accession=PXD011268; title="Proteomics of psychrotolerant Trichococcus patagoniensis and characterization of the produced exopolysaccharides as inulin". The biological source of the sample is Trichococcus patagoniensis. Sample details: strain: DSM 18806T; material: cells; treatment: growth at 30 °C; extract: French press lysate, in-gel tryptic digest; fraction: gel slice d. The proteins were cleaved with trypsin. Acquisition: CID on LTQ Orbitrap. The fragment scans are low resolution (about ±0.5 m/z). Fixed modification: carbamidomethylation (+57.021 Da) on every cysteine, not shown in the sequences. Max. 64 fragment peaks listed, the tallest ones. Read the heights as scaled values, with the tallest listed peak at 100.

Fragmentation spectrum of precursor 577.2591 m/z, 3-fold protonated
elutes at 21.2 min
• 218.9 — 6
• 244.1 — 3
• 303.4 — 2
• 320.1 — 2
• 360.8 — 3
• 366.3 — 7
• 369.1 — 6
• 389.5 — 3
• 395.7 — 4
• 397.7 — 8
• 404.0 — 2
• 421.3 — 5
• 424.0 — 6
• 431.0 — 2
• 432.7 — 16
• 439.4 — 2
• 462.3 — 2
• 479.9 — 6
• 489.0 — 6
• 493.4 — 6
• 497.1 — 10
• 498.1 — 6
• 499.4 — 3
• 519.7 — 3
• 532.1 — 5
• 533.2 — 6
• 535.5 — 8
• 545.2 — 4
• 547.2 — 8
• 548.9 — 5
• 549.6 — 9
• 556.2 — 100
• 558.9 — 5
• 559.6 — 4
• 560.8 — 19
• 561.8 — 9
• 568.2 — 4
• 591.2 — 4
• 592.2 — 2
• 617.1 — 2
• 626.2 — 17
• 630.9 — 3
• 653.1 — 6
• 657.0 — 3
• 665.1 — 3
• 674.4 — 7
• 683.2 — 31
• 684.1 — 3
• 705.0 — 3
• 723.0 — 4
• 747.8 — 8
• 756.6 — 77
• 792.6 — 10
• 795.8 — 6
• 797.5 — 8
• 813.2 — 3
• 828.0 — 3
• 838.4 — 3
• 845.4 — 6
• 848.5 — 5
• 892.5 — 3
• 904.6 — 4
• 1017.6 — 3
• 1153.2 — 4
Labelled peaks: 432.7 -> y7++, 497.1 -> y8++ +E, 560.8 -> y9++ +Q, 626.2 -> y10++ +E, 683.2 -> y11++ +N, 756.6 -> y12++ +F, 218.9 -> b2 +M(ox)A, 479.9 -> b4 +FN, 547.2 -> b9++, 747.8 -> y12-NH3++ or y12-H2O++
Match: M(ox)AFNEQEAREGFER
Assignment confidence: 99%
Modifications: oxidation on M1 | Formula: C72H108N22O26S | Mass error: +1.7 ppm | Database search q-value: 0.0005 | Protein match: Pyruvate carboxylase (C8U37_10548, A0A2T5IMW3) | Protein positions: 170-183 | Organism: Trichococcus patagoniensis | Observed mass: 1728.755 Da | Order not fixed by the main ion series: M1-A2, A8-R9, E10-R14